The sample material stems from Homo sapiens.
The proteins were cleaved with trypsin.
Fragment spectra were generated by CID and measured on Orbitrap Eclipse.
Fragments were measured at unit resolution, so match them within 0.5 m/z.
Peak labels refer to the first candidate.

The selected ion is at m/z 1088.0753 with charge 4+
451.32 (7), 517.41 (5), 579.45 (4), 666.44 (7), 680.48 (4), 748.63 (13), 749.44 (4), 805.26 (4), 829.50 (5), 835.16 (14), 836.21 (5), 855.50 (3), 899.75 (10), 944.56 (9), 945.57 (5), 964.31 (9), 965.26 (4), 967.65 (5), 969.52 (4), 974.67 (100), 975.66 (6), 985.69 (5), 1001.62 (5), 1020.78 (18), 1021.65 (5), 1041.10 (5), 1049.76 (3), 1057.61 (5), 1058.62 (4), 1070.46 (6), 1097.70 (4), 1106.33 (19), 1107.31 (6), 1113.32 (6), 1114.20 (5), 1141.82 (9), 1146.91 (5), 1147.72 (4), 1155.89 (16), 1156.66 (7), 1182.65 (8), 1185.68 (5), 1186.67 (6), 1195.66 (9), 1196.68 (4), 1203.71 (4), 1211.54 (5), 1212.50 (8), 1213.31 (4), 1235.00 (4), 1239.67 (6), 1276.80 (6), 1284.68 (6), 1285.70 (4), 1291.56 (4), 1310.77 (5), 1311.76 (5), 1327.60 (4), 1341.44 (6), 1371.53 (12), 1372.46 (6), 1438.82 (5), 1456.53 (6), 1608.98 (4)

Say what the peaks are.
451.32 = y1, 517.41 = b2, 579.45 = y2, 666.44 = y3, 680.48 = b3, 748.63 = b11++, 829.50 = y4, 835.16 = y12++, 899.75 = y13++, 944.56 = y5, 945.57 = y5 iso1, 964.31 = y14++, 967.65 = b6, 1020.78 = y15++, 1057.61 = y6, 1106.33 = b17++, 1155.89 = b18++, 1185.68 = y7, 1195.66 = b8, 1196.68 = b8 iso1, 1276.80 = b20++, 1284.68 = y8, 1285.70 = y8 iso1, 1310.77 = b9, 1311.76 = b9 iso1, 1371.53 = y21++, 1438.82 = b10, 1608.98 = b12

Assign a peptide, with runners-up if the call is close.
(tmtpro)-IVYSSLDLDQGLC(cam)NSQLVLEEPSSIVQLDYSQK(tmtpro) (99%)

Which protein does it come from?
Tectonin beta-propeller repeat-containing protein 2 (TECPR2, O15040), residues 151 to 183.